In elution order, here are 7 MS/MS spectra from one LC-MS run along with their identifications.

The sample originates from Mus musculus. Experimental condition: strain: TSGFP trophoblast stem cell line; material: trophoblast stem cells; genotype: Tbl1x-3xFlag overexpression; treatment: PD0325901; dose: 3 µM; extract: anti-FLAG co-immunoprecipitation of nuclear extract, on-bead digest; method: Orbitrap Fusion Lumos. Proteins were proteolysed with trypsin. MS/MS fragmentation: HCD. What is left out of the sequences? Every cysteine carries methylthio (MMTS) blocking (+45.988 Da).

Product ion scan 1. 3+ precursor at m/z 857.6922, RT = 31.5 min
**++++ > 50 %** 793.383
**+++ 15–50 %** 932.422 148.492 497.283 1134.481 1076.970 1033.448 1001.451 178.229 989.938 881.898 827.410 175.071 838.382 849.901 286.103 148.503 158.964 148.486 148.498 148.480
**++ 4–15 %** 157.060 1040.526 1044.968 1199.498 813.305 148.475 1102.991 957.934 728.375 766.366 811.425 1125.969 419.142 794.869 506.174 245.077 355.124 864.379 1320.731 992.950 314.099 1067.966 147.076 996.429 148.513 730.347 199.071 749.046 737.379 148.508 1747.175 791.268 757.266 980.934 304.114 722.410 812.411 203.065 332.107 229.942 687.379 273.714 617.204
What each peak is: y16 2+ (932.42), y20 2+ (1134.48), y19 2+ (1076.97), y18 2+ (1033.45), y18-CH4SO 2+ (1001.45), y17 2+ (989.94), y15 2+ (881.90), b2 (175.07), y14 2+ (838.38), y15-CH4SO 2+ (849.90), b3-H2O (286.10), b2-H2O (157.06), y19-CH4SO 2+ (1044.97), y17-CH4SO 2+ (957.93), y20-NH3 2+ (1125.97), b4 (419.14), y13 2+ (794.87), b5 (506.17), internal SED-H2O (314.10), y19-H2O 2+ (1067.97), a2 (147.08), y12 2+ (730.35), b8-H2O (791.27), y17-H2O 2+ (980.93), b3 (304.11), internal SED (332.11)
Assignment: SSEDSSDTSSEDEEDAKRPQM(+15.99)PK, probable

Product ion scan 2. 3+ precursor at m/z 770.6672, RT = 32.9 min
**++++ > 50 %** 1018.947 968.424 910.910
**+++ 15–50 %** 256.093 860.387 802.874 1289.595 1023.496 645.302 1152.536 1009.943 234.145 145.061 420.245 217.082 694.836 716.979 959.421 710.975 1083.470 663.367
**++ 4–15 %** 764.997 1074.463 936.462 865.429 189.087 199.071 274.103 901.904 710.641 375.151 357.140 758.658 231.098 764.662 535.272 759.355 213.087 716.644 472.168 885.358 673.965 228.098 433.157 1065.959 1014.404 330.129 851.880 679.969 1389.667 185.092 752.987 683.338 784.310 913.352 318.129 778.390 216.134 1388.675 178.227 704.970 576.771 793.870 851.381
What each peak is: y19 2+ (1018.95), y18 2+ (968.42), y17 2+ (910.91), b3-H2O (256.09), y16 2+ (860.39), y15 2+ (802.87), y12 (1289.60), y10 (1023.50), y12 2+ (645.30), y11 (1152.54), y19-H2O 2+ (1009.94), y2 (234.15), b2 (145.06), y4 (420.25), internal SE (217.08), y13 2+ (694.84), y18-H2O 2+ (959.42), y20 2+ (1083.47), y6 (663.37), precursor-NH3 3+ (765.00), y20-H2O 2+ (1074.46), y9 (936.46), y8 (865.43), internal SE-CO (189.09), internal SE-H2O (199.07), b3 (274.10), y17-H2O 2+ (901.90), b4 (375.15), b4-H2O (357.14), internal ET (231.10), precursor-H2O 3+ (764.66), y5 (535.27), y14 2+ (759.36), internal ET-H2O (213.09), b5-H2O (472.17), internal SETD (433.16), y16-NH3 2+ (851.88), y13 isotope (1389.67), internal SET (318.13), y7 (778.39), y2-H2O (216.13), y13 (1388.68), y11 2+ (576.77), y15-H2O 2+ (793.87), y16-H2O 2+ (851.38)
Assignment: GSETDTDSEVHESASDKDSVSK, secure

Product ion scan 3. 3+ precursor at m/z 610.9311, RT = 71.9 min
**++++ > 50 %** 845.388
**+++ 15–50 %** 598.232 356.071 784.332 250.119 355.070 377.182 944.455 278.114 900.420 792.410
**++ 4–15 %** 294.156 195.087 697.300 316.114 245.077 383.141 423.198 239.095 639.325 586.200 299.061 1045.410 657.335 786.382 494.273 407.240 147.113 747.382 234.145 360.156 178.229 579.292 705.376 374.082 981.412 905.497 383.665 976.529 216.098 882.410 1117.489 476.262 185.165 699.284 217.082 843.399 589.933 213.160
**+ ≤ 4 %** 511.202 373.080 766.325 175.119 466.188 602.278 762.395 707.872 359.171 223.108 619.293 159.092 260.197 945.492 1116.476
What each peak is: y5 (598.23), y7 (784.33), b9 (900.42), b3 (294.16), b2 (195.09), y6 (697.30), y3 (383.14), b6-H2O (639.33), y10 (1045.41), b6 (657.34), b7 (786.38), b5 (494.27), b4 (407.24), y1 (147.11), y2 (234.15), y10-CH4SO (981.41), y7-H2O 2+ (383.67), b9-H2O (882.41), b11-H2O isotope (1117.49), b5-H2O (476.26), b8 (843.40), y4 (511.20), y7-H2O (766.33), y8 2+ (466.19), b11-H2O (1116.48)
Assignment: GHVLSYEGGM(+15.99)SVSQCSK, secure
Further peaks fit a co-eluting peptide: NYVPEDEDLK, charge 2, m/z 611.29; its peaks: y2 (260.20), b2 (278.11), b3 (377.18), y5 (619.29), y7 (845.39), y8 (944.46)

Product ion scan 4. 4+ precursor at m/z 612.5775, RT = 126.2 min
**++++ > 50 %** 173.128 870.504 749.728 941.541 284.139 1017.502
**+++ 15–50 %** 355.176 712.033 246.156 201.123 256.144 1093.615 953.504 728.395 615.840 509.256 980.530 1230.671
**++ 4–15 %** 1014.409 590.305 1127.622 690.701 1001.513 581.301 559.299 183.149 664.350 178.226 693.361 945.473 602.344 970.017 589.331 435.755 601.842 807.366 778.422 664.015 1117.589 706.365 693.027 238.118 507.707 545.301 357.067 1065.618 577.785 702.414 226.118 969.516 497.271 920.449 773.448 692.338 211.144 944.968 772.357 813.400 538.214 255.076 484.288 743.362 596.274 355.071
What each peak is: a2 (173.13), y21 3+ (749.73), y9 (1017.50), y20 3+ (712.03), y2 (246.16), b2 (201.12), y9-CH4SO (953.50), y9 2+ (509.26), y18 3+ isotope (664.35), y19 3+ isotope (693.36), y7 (807.37), y18 3+ (664.02), y19 3+ (693.03), y10 2+ (577.79), y8 (920.45), y6 (692.34), y7-CH4SO (743.36)
Assignment: SIIGSPGRPFPALHPLDIM(+15.99)ADAR, probable

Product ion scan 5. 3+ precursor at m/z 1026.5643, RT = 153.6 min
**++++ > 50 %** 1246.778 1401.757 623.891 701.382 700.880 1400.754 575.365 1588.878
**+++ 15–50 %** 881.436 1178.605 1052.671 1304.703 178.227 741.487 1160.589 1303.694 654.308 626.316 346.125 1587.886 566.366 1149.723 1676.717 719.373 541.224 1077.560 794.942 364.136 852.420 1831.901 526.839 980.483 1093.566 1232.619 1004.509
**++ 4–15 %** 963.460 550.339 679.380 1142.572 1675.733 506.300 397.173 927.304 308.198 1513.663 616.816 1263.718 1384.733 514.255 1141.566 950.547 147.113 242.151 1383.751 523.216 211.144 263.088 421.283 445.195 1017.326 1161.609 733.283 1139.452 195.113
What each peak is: y12 (1246.78), y12 2+ (623.89), y11 2+ (575.37), b8 (881.44), b11 (1178.61), y10 (1052.67), y7 (741.49), b11-H2O (1160.59), y11-H2O 2+ (566.37), y11 (1149.72), internal PPSDSG (541.22), b10 (1077.56), b18 (1831.90), y10 2+ (526.84), b20-H2O 2+ (1004.51), b5 (550.34), b6 (679.38), internal PPPTI (506.30), internal PPSD (397.17), internal IPP (308.20), y19 2+ (950.55), y1 (147.11), internal IESD (445.20)
Assignment: VHSIIESDPVTPPSDSGIPPPTIPLVTIAK, probable
Further peaks fit a co-eluting peptide: KYLAGADPSTVEMCYPPIIQSGGNYNLK, charge 3, m/z 1025.83; its peaks: b7 (719.37), y8 (852.42), y9 (980.48), y10 (1093.57), b12 (1232.62), y12 (1303.69), y13 (1400.75)

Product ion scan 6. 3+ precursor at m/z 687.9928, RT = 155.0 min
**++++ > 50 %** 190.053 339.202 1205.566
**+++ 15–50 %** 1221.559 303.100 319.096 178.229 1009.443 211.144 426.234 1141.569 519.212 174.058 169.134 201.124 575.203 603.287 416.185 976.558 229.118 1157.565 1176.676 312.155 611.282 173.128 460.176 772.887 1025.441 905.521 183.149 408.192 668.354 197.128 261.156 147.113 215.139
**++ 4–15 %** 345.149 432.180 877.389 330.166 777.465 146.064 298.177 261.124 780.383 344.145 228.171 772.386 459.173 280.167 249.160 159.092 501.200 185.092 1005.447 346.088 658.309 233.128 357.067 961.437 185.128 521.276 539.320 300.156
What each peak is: b1 (190.05), internal PLQ (339.20), y10 (1205.57), b2 (319.10), y8 (1009.44), internal SPLQ (426.23), y10-CH4SO (1141.57), b4 (519.21), y10 2+ (603.29), internal ELS-H2O (312.16), y13 2+ isotope (772.89), y3 (408.19), y2 (261.16), y1 (147.11), b3 (432.18), y7-H2O (877.39), internal ELS (330.17), internal LSP (298.18), y13 2+ (772.39), internal LSP-H2O (280.17), b4-H2O (501.20), y11-H2O 2+ (658.31), y4 (521.28)
Assignment: (+42.01)-M(+15.99)ELSPLQPVNENMLM(+15.99)NK, secure

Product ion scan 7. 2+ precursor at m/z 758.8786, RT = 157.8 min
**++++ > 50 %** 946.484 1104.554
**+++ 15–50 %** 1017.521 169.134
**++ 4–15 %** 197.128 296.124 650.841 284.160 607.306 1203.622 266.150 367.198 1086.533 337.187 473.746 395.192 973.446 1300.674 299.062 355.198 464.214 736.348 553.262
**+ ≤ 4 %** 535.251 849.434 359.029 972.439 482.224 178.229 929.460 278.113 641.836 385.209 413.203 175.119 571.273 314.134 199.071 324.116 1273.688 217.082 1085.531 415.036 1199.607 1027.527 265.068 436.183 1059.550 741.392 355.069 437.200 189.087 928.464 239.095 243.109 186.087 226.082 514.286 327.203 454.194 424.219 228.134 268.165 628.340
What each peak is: y8 (946.48), y10 (1104.55), y9 (1017.52), internal PV-CO (169.13), internal PV (197.13), b3-H2O (296.12), y12 2+ (650.84), internal SPV (284.16), y5 (607.31), y11 (1203.62), internal SPV-H2O (266.15), y10-H2O (1086.53), y8 2+ (473.75), b4-H2O (395.19), y12 (1300.67), internal PVSA (355.20), y6 (736.35), b6-H2O (553.26), y7 (849.43), b5-H2O (482.22), y8-NH3 (929.46), y12-H2O 2+ (641.84), a4 (385.21), b4 (413.20), y1 (175.12), b6 (571.27), b3 (314.13), b2-H2O (199.07), y2 (324.12), b2 (217.08), y3 (437.20), a2 (189.09)
Assignment: ESPVSAPLEGLICR, secure